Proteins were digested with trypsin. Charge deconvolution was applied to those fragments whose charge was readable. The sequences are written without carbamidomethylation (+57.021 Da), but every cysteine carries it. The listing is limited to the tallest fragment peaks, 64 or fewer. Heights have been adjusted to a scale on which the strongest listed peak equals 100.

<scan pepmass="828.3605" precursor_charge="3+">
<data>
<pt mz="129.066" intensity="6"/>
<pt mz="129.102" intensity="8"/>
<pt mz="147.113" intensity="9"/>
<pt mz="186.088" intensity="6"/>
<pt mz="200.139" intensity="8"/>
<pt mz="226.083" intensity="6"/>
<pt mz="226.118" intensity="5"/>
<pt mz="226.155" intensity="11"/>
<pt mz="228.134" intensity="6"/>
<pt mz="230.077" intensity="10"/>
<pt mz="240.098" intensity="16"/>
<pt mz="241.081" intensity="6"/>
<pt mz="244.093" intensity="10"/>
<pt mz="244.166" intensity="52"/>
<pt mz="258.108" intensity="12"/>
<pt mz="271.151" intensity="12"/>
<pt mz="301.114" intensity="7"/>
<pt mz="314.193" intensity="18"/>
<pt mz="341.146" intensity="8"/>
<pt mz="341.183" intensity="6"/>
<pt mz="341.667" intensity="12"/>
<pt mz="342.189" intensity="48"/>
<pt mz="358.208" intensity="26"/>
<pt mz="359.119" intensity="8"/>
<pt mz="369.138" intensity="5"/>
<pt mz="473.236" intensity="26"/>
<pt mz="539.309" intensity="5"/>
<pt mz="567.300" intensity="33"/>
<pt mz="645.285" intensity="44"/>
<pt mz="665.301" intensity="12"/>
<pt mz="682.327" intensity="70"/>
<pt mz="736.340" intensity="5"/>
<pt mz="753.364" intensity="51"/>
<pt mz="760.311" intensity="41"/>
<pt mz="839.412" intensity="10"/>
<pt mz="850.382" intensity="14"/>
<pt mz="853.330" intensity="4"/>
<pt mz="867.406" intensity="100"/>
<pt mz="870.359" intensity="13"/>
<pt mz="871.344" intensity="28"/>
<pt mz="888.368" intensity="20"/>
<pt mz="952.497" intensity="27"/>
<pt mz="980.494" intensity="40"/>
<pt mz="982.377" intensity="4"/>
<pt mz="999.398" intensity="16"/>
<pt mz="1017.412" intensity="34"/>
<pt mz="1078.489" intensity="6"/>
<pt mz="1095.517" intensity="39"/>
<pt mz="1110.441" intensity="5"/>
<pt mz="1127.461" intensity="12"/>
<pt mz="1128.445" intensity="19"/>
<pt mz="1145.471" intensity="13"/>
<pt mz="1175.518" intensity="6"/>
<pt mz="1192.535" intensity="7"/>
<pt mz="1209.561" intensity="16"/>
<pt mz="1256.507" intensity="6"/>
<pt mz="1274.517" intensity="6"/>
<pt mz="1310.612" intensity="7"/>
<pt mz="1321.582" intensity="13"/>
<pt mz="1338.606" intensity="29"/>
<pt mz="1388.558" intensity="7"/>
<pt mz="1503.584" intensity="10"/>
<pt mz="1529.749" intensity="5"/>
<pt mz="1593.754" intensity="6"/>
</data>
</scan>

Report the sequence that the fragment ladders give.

The precursor at m/z 828.3605 with charge 3+ has a neutral mass of 2482.060 Da.

y ladder as read from the C-terminus, with water plus a proton (19.018) as the base:
y1 147.113: +128.095 = K
y2 244.166: +97.053 = P
y3 358.208: +114.042 = N
y4 473.236: +115.028 = D
y6 645.285: +172.049 = a gap, perhaps D + G
y7 760.311: +115.026 = D
y8 888.368: +128.057 = Q
y9 1017.412: +129.044 = E
y10 1145.471: +128.059 = Q
y11 1274.517: +129.046 = E
y12 1388.558: +114.041 = N
y13 1503.584: +115.026 = D
From the end of the y ladder to the whole peptide (MH+): 979.48 = a gap that this step does not resolve

b series, N-terminal residue first, counted from a proton (1.007):
b2 271.151: +270.144 = a gap, perhaps N + R
b3 342.189: +71.038 = A
b5 567.300: +225.111 = a gap, perhaps P + Q
b6 682.327: +115.027 = D
b7 753.364: +71.037 = A
b8 867.406: +114.042 = N
b9 980.494: +113.088 = L/I
b10 1095.517: +115.023 = D
b11 1209.561: +114.044 = N
b12 1338.606: +129.045 = E

Partial sequence: (270.144 Da)A(225.111 Da)DANLDNEQEQD(172.049 Da)DNPK. L stands for leucine or isoleucine, which have the same mass.

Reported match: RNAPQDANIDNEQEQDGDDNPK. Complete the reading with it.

270.144: RN, 270.144 by calculation
225.111: PQ, 225.111 by calculation
172.049: GD, 172.048 by calculation
Total: 2482.059 Da calculated, 2482.060 Da from the precursor.

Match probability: 99%
Ions assigned: y1-H2O 129.10, y1 147.11, int. NA 186.09, int. NI-CO 200.14, int. PQ 226.12, y2-H2O 226.16, int. NI 228.13, int. DN 230.08, int. EQ-H2O 240.10, int. QD 244.09, y2 244.17, int. EQ 258.11, b2 271.15, int. DAN 301.11, a3 314.19, int. PQD 341.15, y3-NH3 341.18, b6 2+ 341.67, b3 342.19, y3 358.21, int. DNE 359.12, y4 473.24, b5 567.30, y6 645.29, b6-NH3 665.30, b6 682.33, b7-NH3 736.34, b7 753.36, y7 760.31, a8 839.41, b8-NH3 850.38, b8 867.41, y8-H2O 870.36, y8-NH3 871.34, y8 888.37, a9 952.50, b9 980.49, y9-H2O 999.40, y9 1017.41, b10-NH3 1078.49, b10 1095.52, y10-H2O 1127.46, y10-NH3 1128.45, y10 1145.47, b11-NH3 1192.54, b11 1209.56, y11-H2O 1256.51, y11 1274.52, a12 1310.61, b12-NH3 1321.58, b12 1338.61, y12 1388.56, y13 1503.58